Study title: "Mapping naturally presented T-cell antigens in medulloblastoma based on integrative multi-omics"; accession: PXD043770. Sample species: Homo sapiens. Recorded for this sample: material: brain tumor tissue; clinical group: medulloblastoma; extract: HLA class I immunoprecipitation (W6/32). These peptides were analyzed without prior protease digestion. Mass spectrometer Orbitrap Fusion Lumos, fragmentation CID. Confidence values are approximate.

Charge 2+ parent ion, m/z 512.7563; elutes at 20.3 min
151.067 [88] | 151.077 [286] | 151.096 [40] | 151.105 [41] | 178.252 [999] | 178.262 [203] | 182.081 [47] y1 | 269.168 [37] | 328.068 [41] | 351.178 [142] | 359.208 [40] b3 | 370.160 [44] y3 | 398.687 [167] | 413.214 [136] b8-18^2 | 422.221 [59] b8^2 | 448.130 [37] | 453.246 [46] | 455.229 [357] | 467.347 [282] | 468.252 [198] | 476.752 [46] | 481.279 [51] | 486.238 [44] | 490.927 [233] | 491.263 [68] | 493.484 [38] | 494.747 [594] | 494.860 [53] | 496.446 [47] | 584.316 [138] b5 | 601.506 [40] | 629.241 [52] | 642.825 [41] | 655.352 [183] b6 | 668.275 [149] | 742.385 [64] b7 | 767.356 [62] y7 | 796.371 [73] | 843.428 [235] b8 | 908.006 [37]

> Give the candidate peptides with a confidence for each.
1. TRTPQASTY	99%

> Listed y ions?
y1, y3 and y7.

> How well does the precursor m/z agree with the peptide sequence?
The theoretical m/z is 512.7565, which gives an error of -0.5 ppm.

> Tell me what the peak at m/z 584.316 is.
m/z 584.316, ion b5, the first 5 residues (TRTPQ), charge 1+.